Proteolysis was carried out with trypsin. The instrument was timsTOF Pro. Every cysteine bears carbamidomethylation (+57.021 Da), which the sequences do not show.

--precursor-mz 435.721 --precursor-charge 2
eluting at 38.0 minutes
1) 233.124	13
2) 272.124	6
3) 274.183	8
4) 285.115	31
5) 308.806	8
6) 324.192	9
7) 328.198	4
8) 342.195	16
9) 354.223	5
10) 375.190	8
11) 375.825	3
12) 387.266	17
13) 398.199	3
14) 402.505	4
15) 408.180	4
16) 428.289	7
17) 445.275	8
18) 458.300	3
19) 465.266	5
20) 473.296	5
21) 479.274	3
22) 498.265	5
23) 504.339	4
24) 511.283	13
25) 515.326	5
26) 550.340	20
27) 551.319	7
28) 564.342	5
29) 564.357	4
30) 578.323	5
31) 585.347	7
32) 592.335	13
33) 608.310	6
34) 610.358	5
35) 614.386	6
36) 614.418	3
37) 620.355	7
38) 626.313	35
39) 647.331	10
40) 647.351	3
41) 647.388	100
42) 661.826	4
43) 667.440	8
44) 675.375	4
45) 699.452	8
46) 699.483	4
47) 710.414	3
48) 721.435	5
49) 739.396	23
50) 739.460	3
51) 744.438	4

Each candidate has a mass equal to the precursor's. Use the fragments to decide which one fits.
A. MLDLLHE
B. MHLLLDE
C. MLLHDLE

Answer: A, MLDLLHE. Matched fragment ions of the b and y series: 5 for A, 1 for B and 2 for C.

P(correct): 99%
Labelled peaks: y(2) = 285.115 | y(3) = 398.199 | y(4) = 511.283 | y(5)-H2O = 608.310 | y(5) = 626.313 | y(6) = 739.396